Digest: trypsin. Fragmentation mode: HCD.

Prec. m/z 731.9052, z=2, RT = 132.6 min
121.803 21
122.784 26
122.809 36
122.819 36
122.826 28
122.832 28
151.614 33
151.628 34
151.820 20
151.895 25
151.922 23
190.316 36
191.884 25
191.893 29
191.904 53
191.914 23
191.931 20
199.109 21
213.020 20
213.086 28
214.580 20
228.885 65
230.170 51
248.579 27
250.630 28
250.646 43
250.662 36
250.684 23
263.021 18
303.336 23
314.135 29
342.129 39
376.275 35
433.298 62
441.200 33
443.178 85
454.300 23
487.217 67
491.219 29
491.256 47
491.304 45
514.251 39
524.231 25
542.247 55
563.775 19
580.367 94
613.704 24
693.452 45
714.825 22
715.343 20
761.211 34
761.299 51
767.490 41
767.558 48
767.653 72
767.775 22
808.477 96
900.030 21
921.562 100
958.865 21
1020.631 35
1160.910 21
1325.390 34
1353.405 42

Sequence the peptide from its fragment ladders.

The 2+ precursor at m/z 731.9052 corresponds to a neutral mass of 1461.796 Da.

From a start of water plus a proton (19.018), the y ions read from the C-terminal end:
y1 376.275: +357.257 = K(+229.16)
y2 433.298: +57.023 = G
y3 580.367: +147.069 = F
y4 693.452: +113.085 = L/I
y5 808.477: +115.025 = D
y6 921.562: +113.085 = L/I
y7 1020.631: +99.069 = V
Interval from the last y ion to the full peptide (MH+): 442.17 = residues left unassigned

Reading the b ions from the N-terminus, with a proton (1.007) as the start:
b2 199.109: +198.102 = a gap, perhaps P + T
b3 314.135: +115.026 = D
b4 443.178: +129.043 = E
b5 542.247: +99.069 = V

These steps get as far as {198.102}DEVLDLFGK(+229.16), leaving the gaps open. Any L could be I.

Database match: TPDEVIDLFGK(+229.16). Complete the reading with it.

TP accounts for the 198.102 gap (calc. 198.100).
Total: 1461.792 Da calculated, 1461.796 Da from the precursor.

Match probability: 99%
Peak assignments: 199.109 -> b2 | 230.170 -> whole tag | 314.135 -> b3 | 342.129 -> PDE internal | 376.275 -> y1 | 433.298 -> y2 | 441.200 -> PDEV internal | 443.178 -> b4 | 514.251 -> a5 | 524.231 -> b5-H2O | 542.247 -> b5 | 580.367 -> y3 | 693.452 -> y4 | 808.477 -> y5 | 921.562 -> y6 | 1020.631 -> y7